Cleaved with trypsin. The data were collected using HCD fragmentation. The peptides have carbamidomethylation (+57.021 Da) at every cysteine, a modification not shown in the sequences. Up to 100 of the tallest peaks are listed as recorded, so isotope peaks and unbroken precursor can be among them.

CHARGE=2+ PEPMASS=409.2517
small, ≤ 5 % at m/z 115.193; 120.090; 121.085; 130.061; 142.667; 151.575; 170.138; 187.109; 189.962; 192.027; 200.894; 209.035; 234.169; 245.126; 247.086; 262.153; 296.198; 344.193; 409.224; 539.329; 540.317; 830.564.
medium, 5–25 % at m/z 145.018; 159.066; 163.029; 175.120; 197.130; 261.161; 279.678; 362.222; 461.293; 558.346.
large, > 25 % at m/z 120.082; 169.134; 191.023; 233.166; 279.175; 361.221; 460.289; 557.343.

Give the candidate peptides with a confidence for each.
{"LFPVVSR": "near certain"}

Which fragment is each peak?
557.343 is y5; 361.221 is y3; 279.175 is y5²⁺; 233.166 is a2; 120.082 is immonium F; 169.134 is int PV-CO; 460.289 is y4; 558.346 is y5 M+1; 197.130 is int PV; 175.120 is y1; 362.222 is y3 M+1; 279.678 is y5²⁺ M+1; 261.161 is b2; 461.293 is y4 M+1; 296.198 is int PVV; 262.153 is y2; 234.169 is a2 M+1; 540.317 is y5-NH3; 539.329 is y5-H2O; 245.126 is y2-NH3; 344.193 is y3-NH3; 170.138 is int PV-CO M+1; 187.109 is int VS; 121.085 is immonium F M+1

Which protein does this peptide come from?
Cytochrome P450 3A43 (CYP3A43, Q9HB55), residues 366 to 372.